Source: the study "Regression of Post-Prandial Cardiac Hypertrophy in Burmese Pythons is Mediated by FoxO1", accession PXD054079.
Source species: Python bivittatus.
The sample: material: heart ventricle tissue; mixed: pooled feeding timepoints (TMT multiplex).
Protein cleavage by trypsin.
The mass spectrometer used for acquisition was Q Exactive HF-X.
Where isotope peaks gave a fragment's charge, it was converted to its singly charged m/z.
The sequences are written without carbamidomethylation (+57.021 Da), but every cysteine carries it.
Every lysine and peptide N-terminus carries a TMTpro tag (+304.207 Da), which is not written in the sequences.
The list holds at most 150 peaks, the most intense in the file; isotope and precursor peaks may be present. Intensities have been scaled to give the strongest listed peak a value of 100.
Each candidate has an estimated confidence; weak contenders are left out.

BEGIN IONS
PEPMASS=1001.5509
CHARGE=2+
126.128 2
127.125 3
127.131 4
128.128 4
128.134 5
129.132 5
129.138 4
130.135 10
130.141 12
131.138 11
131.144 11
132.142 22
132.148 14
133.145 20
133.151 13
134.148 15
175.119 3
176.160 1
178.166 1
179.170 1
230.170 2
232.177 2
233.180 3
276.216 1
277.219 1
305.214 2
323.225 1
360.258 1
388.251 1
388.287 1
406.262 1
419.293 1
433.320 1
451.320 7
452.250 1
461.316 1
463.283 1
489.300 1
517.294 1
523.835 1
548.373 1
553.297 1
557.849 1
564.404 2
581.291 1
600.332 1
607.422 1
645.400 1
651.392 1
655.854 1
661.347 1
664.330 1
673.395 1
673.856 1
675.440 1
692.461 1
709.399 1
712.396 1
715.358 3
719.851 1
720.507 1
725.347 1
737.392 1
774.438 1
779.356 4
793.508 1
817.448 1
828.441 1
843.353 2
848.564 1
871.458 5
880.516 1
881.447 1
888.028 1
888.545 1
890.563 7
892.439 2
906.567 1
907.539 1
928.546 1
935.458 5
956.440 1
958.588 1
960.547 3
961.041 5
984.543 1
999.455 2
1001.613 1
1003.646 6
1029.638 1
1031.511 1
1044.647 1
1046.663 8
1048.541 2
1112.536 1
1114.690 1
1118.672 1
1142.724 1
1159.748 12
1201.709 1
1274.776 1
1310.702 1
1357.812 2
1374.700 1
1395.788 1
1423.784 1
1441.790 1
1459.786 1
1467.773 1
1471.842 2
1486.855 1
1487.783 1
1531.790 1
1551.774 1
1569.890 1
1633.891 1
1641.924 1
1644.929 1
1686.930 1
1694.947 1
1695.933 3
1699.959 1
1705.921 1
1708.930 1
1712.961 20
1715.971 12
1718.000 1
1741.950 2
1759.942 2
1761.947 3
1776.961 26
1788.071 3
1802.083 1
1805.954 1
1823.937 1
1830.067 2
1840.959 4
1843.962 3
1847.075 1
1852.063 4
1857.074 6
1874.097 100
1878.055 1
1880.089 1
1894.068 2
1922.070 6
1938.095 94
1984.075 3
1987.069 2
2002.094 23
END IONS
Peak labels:
175.12,y(1)
607.42,y(2)
720.51,y(3)
848.56,y(4)
1046.66,y(6)
523.84,y(6)²⁺
1159.75,y(7)
1274.78,y(8)
452.25,b(1)
581.29,b(2)
843.35,b(4)
956.44,b(5)
1029.64,y(6)-NH3
1142.72,y(7)-NH3
1357.81,y(9)-CH4SO
1486.86,y(10)-CH4SO
517.29,b(2)-CH4SO
664.33,b(3)-CH4SO
779.36,b(4)-CH4SO
892.44,b(5)-CH4SO
553.30,a(2)
2002.09,parent
305.21,cleaved tag
126.13,reporter ion
127.13,reporter ion
127.13,reporter ion
128.13,reporter ion
128.13,reporter ion
129.13,reporter ion
129.14,reporter ion
130.14,reporter ion
130.14,reporter ion
131.14,reporter ion
131.14,reporter ion
132.14,reporter ion
132.15,reporter ion
133.15,reporter ion
133.15,reporter ion
134.15,reporter ion
Putative IDs: {"M[Oxidation]EM[Oxidation]DIPTQIKR": 0.90}
Modified residues: oxidation on M1 and oxidation on M3; Chemical formula: C73[13C]14H150N18[15N]4O26S2; Calculated mass: 2001.0884 Da; Error: -0.6 ppm; Bond coverage: 9 of 10; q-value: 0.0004; Protein: Titin (TTN, A0A9F5I8Y1); Location: 786-796; Species: Python bivittatus